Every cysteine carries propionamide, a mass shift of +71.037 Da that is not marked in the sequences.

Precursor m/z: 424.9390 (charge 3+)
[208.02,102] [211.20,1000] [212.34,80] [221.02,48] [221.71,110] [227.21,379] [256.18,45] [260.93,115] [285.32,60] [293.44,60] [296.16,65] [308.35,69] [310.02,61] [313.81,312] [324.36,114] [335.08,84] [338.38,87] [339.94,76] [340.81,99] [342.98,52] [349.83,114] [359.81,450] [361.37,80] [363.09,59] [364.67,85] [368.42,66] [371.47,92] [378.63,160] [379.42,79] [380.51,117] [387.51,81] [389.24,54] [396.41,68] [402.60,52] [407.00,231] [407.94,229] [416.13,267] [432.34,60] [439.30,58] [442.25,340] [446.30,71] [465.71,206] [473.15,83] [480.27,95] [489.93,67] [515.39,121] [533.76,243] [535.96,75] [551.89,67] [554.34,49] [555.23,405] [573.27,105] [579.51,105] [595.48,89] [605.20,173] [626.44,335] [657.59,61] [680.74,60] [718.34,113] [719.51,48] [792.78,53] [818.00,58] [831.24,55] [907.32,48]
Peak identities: y4+ 442.25 | y4++ 221.71 | y5+ 555.23 | y6+ 626.44 | y6++ 313.81 | y11+++ 387.51 | b6++ 324.36 | b7+ 718.34 | b7++ 359.81 | b8++ 416.13 | b9++ 465.71 | b7+ 13C 719.51
Proposed peptide: LHPSVIALVPVK (confidence 0.90)
Modified residues: none | Calculated monoisotopic mass: 1271.7965 Da | Precursor error: -1.1 ppm | Bonds covered: 5 of 11 | Protein: Large ribosomal subunit protein bL9 (rplI, A0ABQ0E4Q3) | Observed mass: 1271.795 Da

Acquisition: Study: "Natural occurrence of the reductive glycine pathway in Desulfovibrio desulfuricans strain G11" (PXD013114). This sample is of Desulfovibrio falkowii origin. Cell pellets sonicated; 10 µg protein on C18 Empore stage-tip, DTT reduction, alkylation, on-tip trypsin digestion; nanoLC (Magic C18AQ) with LTQ-Orbitrap XL, label-free. Protein digestion was performed with trypsin. Note that fragmentation was by CID. Fragment tolerance: 0.5 m/z.